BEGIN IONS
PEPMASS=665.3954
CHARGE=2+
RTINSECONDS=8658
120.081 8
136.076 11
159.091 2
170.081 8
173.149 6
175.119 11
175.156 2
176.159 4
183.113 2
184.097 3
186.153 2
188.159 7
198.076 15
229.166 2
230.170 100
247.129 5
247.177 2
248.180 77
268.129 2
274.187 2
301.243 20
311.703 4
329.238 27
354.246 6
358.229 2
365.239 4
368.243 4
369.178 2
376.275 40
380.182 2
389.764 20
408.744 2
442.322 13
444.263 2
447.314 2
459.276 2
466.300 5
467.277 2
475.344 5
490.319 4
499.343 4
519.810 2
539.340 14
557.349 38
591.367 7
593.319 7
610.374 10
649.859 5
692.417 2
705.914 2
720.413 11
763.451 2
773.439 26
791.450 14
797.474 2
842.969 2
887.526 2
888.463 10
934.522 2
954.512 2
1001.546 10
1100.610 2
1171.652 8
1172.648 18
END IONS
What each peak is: 230.170: intact tag; 376.275: y1; 557.349: b3; 329.238: b1; 773.439: y4; 301.243: a1; 791.450: b5; 539.340: y2; 442.322: b2; 720.413: b4; 136.076: imm. Y; 1001.546: y6; 610.374: y3; 888.463: y5; 692.417: a4; 954.512: b6; 763.451: a5
Interpretation: (+229.16)-VLDYAYK(+229.16) (confidence 99%)
Molecular formula: C58[13C]8H102N10[15N]2O16
Monoisotopic mass: 1328.7746 Da
Mass error: +1.3 ppm
Share of listed intensity explained: 55%
Cleavages seen: 6 of 6
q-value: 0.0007
Source protein: NADP-dependent malic enzyme, mitochondrial (ME3, Q16798)
Organism: Homo sapiens
Neutral mass: 1328.776 Da
Residues whose order the peaks leave open: none

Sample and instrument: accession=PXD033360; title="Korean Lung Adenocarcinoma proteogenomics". Sample from Homo sapiens. Recorded for this sample: material: lung tissue; clinical group: never-smoker lung adenocarcinoma without EGFR or ALK alteration; extract: tryptic peptides, high-pH reversed-phase fraction, global proteome; fraction: 12. Proteolytic enzyme: trypsin. Fragmentation: HCD; instrument: Q Exactive.